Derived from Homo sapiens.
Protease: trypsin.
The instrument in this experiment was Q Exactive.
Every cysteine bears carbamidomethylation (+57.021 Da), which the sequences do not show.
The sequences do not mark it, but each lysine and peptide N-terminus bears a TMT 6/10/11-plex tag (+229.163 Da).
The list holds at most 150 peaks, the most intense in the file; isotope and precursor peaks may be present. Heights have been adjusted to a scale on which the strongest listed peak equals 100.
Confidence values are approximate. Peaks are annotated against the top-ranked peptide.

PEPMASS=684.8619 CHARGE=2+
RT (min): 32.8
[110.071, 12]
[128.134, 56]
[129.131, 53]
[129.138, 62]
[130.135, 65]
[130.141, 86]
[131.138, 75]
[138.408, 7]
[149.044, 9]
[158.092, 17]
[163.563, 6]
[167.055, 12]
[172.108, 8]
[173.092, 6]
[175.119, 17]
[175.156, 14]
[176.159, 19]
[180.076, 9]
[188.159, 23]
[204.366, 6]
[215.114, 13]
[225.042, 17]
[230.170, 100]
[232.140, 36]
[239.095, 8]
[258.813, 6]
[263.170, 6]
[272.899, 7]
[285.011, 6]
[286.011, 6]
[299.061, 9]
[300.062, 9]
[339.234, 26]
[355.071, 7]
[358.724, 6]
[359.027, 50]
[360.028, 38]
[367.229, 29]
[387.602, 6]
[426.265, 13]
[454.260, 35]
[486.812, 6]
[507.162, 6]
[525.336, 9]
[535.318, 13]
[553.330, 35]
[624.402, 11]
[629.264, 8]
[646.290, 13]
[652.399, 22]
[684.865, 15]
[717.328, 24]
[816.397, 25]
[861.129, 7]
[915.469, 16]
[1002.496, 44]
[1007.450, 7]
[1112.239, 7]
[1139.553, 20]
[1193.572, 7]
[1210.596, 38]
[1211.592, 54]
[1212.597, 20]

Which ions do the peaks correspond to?
175.119: y1 +R
232.140: y2 +G
646.290: y8
717.328: y9 +A
816.397: y10 +V
915.469: y11 +V
1002.496: y12 +S
367.229: b1 +H
454.260: b2 +S
553.330: b3 +V
652.399: b4 +V
158.092: y1-NH3
215.114: y2-NH3
629.264: y8-NH3
535.318: b3-H2O
339.234: a1
426.265: a2
525.336: a3
624.402: a4
684.865: precursor²⁺
110.071: imm H
230.170: tag ion
128.134: reporter ion
129.131: reporter ion
129.138: reporter ion
130.135: reporter ion
130.141: reporter ion
131.138: reporter ion

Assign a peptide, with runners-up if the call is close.
HSVVAGGGGGEGR - confident

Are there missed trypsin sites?
No site was missed.